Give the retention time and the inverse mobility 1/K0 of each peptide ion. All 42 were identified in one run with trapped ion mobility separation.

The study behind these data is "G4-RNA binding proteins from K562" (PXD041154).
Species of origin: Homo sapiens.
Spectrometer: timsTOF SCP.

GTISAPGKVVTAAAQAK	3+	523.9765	16.9	0.847
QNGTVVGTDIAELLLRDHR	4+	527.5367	35.5	0.791
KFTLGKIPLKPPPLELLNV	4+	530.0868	37.8	0.868
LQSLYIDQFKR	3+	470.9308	24.5	0.782
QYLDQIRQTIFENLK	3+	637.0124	41.1	0.895
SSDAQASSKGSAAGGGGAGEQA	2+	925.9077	7.3	1.018
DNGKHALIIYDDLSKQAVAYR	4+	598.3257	27.6	0.890
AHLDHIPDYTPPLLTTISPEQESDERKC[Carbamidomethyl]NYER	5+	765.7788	26.8	1.004
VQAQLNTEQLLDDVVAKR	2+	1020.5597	34.2	1.224
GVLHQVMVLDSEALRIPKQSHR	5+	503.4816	27.5	0.761
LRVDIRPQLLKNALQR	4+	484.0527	26.0	0.786
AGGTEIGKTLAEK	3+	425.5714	14.1	0.774
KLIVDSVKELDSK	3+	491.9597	19.5	0.783
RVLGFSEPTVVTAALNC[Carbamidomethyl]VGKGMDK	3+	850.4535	35.5	1.090
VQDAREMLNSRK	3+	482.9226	13.1	0.740
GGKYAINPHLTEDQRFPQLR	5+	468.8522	22.0	0.779
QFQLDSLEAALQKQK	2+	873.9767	32.3	1.160
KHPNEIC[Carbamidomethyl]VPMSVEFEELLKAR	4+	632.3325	34.2	0.916
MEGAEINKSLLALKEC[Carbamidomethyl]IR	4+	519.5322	29.3	0.851
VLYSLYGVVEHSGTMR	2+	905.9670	30.3	1.181
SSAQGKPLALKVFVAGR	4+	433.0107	22.2	0.779
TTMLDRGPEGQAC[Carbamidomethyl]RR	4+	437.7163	12.1	0.737
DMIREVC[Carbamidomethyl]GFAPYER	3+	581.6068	28.9	0.823
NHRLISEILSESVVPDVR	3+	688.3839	31.9	0.933
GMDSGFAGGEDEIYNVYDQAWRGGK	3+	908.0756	36.7	1.044
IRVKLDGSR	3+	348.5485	11.2	0.696
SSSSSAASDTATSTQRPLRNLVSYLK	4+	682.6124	27.8	0.921
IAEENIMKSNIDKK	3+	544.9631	15.1	0.812
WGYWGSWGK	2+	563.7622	35.5	0.841
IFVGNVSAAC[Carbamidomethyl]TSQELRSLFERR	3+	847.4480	36.0	1.071
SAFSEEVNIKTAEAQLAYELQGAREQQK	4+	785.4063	36.8	1.003
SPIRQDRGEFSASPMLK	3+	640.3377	18.4	0.876
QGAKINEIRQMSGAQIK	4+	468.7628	16.8	0.855
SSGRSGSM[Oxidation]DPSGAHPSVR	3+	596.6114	7.0	0.837
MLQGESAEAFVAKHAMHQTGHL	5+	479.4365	24.0	0.792
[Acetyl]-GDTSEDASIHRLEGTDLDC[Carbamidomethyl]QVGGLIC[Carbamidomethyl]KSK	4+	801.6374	29.6	1.004
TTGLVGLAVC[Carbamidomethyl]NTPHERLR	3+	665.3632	22.2	0.927
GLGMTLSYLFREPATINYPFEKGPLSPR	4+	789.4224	42.1	1.034
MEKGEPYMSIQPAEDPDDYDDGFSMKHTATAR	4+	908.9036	24.9	1.023
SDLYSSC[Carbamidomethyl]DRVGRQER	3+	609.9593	12.3	0.852
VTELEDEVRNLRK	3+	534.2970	21.0	0.775
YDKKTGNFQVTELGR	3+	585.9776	17.6	0.816